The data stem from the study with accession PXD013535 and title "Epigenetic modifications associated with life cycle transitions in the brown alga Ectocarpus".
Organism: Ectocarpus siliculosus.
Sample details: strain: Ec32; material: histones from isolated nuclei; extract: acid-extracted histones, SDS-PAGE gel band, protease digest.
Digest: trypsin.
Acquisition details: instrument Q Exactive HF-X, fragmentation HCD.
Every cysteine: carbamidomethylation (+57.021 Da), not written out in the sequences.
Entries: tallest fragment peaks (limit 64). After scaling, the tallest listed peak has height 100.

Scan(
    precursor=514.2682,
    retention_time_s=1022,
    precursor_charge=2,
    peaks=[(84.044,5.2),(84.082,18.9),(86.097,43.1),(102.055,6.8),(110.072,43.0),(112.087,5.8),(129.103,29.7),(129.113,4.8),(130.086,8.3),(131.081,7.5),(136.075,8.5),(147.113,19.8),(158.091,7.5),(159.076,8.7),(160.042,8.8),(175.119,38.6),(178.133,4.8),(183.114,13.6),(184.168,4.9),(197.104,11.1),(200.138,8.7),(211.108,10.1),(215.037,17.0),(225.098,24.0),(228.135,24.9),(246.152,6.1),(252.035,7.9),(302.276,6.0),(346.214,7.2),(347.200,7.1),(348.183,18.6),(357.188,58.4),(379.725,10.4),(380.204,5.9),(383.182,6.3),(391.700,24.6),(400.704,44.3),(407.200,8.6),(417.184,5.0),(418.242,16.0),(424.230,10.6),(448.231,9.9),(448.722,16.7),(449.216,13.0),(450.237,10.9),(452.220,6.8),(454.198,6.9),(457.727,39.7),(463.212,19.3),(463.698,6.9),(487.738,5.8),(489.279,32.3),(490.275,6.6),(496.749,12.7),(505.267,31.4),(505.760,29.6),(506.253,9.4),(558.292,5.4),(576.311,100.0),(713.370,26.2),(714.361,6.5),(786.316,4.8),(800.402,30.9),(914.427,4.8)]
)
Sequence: LNSHSAATAR 99%
PTMs: none
Formula: C41H70N16O15
Theoretical neutral mass: 1026.5207 Da
Intensity explained: 67%
Source protein: Uncharacterized protein (Esi_0103_0021, D8LCE7)
Position in protein: 182-191
Protein's organism: Ectocarpus siliculosus
Residues the ladder does not order: T8-A9
Explained peaks:
* 86.097 = immonium L/I
* 110.072 = immonium H
* 112.087 = immonium R-NH3
* 129.113 = immonium R
* 131.081 = internal SA-CO
* 158.091 = y1-NH3
* 159.076 = internal SA
* 175.119 = y1
* 197.104 = internal SH-CO
* 200.138 = a2
* 211.108 = b2-NH3
* 225.098 = internal SH
* 228.135 = b2
* 347.200 = y3
* 348.183 = y7-H2O^2
* 357.188 = y7^2
* 383.182 = b8-NH3^2
* 400.704 = y8^2
* 418.242 = y4
* 448.722 = y9-H2O^2
* 449.216 = y9-NH3^2
* 457.727 = y9^2
* 489.279 = y5
* 505.267 = precursor-H2O^2
* 505.760 = precursor-NH3^2
* 576.311 = y6
* 713.370 = y7
* 800.402 = y8